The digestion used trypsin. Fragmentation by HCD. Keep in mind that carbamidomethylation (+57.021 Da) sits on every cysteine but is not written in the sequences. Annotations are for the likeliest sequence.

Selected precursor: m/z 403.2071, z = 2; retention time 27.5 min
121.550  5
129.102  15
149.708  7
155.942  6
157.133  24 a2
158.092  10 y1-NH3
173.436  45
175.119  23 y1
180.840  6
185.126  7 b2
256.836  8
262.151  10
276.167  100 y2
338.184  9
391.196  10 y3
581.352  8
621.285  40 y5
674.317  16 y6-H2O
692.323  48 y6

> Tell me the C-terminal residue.
Residue: arginine (R).

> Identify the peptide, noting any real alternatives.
{"IATEDTR": 0.99}

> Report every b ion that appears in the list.
b2.